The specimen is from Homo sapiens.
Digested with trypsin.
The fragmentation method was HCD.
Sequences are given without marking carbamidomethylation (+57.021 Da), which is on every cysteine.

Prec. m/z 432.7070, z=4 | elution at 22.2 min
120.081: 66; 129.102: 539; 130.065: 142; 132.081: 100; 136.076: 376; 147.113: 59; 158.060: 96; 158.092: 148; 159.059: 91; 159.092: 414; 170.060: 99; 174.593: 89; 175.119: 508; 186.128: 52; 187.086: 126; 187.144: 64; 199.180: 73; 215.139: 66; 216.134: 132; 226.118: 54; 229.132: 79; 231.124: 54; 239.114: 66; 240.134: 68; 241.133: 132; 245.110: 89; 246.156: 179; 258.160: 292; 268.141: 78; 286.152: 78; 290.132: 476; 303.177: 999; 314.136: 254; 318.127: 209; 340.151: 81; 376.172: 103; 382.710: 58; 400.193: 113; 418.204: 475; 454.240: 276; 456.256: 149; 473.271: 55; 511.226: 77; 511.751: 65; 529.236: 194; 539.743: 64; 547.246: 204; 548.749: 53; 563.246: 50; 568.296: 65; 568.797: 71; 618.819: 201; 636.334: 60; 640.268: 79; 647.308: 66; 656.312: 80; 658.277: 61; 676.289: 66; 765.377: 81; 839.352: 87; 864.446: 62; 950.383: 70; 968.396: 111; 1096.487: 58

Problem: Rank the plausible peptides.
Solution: MWVSKKEYEEDGAR 0.99

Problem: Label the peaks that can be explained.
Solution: 175.119 [y1], 246.156 [y2], 303.177 [y3], 418.204 [y4], 547.246 [y5], 676.289 [y6], 839.352 [y7], 968.396 [y8], 1096.487 [y9], 548.749 [y9(2+)], 656.312 [y11(2+)], 318.127 [b2], 158.092 [y1-NH3], 229.132 [y2-NH3], 286.152 [y3-NH3], 400.193 [y4-H2O], 529.236 [y5-H2O], 658.277 [y6-H2O], 950.383 [y8-H2O], 539.743 [y9-H2O(2+)], 647.308 [y11-H2O(2+)], 290.132 [a2], 216.134 [internal SK], 473.271 [internal SKKE], 136.076 [imm Y], 159.092 [imm W]

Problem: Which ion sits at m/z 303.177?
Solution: m/z 303.177 is labelled y3, which refers to the last 3 residues (GAR), charge 1+.